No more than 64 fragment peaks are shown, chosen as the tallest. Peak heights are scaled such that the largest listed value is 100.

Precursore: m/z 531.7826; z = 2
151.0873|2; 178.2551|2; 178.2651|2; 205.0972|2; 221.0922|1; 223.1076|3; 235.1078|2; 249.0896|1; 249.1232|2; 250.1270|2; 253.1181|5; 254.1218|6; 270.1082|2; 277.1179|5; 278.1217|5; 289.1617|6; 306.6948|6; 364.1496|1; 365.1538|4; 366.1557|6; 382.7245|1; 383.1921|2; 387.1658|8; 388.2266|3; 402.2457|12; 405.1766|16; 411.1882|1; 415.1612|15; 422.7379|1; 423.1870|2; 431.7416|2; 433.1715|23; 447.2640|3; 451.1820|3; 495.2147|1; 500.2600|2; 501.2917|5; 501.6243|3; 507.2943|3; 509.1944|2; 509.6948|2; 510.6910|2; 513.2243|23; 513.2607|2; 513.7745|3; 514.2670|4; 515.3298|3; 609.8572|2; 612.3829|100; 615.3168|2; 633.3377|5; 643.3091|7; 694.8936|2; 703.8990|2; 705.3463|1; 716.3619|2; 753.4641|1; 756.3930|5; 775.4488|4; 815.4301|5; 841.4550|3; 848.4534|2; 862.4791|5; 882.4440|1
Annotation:
y2 +NR	289.1617
y3 +L	402.2457
y4 +I	515.3298
y5 +P	612.3829
y5(2+)	306.6948
y6 +Y	775.4488
y6(2+)	388.2266
y7 +S	862.4791
y7(2+)	431.7416
b4	451.1820
y7-H2O(2+)	422.7379
b3-H2O	270.1082
b4-H2O	433.1715
b6-H2O	643.3091
b7-H2O	756.3930
a4	423.1870
Rank 1: EASYPILNR
Estimated probability: 99%
Alternatives: none
Monoisotopic mass: 1061.5506 Da
Precursor mass error: +0.1 ppm
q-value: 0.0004
From protein: Supervillin (SVIL, O95425)
Species: Homo sapiens

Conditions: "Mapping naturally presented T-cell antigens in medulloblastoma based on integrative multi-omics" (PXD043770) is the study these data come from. Sample organism: Homo sapiens. Experimental condition: material: brain tumor tissue; clinical group: medulloblastoma; extract: HLA class I immunoprecipitation (W6/32). The peptides were analyzed without enzymatic digestion. Precursors were fragmented using CID; instrument: Orbitrap Fusion Lumos.